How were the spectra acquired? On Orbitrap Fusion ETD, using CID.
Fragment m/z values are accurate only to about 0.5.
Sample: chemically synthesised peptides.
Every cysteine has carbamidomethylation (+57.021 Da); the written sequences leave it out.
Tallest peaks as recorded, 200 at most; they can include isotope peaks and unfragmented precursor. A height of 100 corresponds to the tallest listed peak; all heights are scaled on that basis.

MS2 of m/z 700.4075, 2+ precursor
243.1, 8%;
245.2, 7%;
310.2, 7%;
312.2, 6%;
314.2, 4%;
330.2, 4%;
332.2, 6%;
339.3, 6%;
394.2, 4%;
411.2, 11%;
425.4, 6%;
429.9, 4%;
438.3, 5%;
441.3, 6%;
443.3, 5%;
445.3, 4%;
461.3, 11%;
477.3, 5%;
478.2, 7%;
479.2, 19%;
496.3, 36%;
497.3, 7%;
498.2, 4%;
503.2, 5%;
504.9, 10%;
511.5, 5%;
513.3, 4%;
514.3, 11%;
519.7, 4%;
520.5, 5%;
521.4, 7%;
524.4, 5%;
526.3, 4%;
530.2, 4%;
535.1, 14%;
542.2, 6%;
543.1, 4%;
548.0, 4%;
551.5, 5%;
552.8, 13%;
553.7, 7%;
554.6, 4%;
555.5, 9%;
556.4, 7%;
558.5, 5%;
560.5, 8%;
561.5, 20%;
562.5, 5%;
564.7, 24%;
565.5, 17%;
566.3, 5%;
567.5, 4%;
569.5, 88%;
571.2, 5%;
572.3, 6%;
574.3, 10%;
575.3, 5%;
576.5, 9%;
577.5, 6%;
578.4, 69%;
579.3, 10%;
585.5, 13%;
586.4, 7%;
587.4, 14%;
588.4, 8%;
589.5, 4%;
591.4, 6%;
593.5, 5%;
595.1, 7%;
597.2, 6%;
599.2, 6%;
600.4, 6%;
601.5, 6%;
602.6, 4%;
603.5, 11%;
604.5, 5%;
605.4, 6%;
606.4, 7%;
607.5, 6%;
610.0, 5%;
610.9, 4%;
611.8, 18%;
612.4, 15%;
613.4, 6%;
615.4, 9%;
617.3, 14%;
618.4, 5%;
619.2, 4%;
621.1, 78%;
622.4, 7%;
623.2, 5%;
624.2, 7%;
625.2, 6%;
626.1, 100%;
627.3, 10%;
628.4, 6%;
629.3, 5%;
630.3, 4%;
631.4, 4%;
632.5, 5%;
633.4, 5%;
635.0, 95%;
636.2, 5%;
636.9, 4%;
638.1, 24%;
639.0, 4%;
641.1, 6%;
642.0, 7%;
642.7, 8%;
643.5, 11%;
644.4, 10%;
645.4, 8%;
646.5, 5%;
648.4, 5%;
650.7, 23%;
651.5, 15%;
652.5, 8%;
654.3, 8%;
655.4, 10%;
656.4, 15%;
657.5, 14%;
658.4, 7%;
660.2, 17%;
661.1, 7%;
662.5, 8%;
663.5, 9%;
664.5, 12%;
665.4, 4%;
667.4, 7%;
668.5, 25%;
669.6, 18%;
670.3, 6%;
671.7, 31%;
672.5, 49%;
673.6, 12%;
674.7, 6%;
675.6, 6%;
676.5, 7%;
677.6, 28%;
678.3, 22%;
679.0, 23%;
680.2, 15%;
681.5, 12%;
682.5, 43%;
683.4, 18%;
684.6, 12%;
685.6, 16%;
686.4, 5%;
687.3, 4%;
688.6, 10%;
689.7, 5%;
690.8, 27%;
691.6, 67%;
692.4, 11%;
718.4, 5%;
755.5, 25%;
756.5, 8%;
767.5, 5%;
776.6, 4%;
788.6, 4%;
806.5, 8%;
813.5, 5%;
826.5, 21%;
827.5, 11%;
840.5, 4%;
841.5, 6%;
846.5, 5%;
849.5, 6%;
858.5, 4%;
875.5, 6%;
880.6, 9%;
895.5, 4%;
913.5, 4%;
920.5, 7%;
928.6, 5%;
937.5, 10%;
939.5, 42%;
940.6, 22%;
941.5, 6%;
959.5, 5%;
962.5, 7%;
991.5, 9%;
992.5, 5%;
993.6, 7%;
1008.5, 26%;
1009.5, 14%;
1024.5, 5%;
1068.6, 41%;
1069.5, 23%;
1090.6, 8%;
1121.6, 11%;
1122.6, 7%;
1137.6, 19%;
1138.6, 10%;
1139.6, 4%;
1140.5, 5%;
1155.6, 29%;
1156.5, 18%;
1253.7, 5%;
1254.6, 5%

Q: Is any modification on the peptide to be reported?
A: No reportable modification.

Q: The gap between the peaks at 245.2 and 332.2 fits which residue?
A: For a gap of 87.0, the match is serine (S), with residue mass 87.0.

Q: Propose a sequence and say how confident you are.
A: {"VPIKWMALESIL": 0.99}

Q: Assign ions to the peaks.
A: 245.2: y2 | 310.2: b3 | 332.2: y3 | 438.3: b4 | 461.3: y4 | 574.3: y5 | 575.3: y5 isotope | 578.4: b10++ | 606.4: b5-H2O | 635.0: b11++ | 691.6: p-H2O++ | 755.5: b6 | 756.5: b6 isotope | 826.5: b7 | 827.5: b7 isotope | 939.5: b8 | 940.6: b8 isotope | 962.5: y8 | 1068.6: b9 | 1069.5: b9 isotope | 1090.6: y9 | 1137.6: b10-H2O | 1155.6: b10 | 1156.5: b10 isotope